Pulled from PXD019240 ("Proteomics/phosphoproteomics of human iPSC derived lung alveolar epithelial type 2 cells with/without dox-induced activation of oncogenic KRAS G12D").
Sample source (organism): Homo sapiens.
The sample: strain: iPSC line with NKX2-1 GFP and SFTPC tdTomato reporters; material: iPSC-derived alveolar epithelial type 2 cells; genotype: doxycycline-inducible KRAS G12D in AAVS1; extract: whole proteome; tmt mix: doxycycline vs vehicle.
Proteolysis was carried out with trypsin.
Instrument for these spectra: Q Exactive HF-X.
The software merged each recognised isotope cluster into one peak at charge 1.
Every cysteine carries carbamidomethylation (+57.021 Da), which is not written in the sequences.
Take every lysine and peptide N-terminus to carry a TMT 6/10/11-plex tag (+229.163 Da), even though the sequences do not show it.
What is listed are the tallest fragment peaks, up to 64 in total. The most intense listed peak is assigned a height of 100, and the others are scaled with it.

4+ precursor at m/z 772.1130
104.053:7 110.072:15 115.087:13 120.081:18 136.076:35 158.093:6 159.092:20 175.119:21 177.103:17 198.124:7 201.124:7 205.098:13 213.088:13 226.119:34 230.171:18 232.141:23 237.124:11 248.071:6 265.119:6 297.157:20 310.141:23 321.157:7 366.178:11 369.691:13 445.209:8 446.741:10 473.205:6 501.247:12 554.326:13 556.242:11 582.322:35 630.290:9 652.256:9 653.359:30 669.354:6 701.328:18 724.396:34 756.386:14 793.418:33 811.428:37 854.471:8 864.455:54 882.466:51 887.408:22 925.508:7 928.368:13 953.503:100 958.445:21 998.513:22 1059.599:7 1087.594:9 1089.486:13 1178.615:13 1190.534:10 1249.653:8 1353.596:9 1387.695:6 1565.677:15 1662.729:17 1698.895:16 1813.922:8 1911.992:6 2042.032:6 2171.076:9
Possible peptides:
1. QSHAASAAPQASSPPDYTMAWAEYYR | 0.99
PTMs: only the fixed ones | Chemical formula: C134[13C]4H198N35[15N]O43S | Mass error: -0.3 ppm | Intensity explained: 74% | Bond coverage: 19 of 25 | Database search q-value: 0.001 | Organism: Homo sapiens | Order not shown by the fragments: Q1-H3, P9-Q10, P15-D16
Annotated peaks: 953.503 -> b8, 864.455 -> b7-H2O, 882.466 -> b7, 811.428 -> b6, 582.322 -> b3, 136.076 -> imm Y, 226.119 -> int PQ, 724.396 -> b5, 793.418 -> b6-H2O, 653.359 -> b4, 310.141 -> int PPD, 887.408 -> y6, 175.119 -> y1, 958.445 -> y7, 297.157 -> int APQ, 159.092 -> imm W, 701.328 -> y5, 230.171 -> tag ion, 1662.729 -> y13, 1565.677 -> y12, 110.072 -> imm H, 554.326 -> a3, 1089.486 -> y8, 1178.615 -> b10, 213.088 -> int PD, 501.247 -> y3, 237.124 -> int YT-CO, 1190.534 -> y9, 630.290 -> y4, 1353.596 -> y10, 854.471 -> a7, 1249.653 -> b11, 321.157 -> y2-NH3, 198.124 -> int PQ-CO, 925.508 -> a8, 104.053 -> imm M, 265.119 -> int YT, 158.093 -> y1-NH3, 473.205 -> int PPDY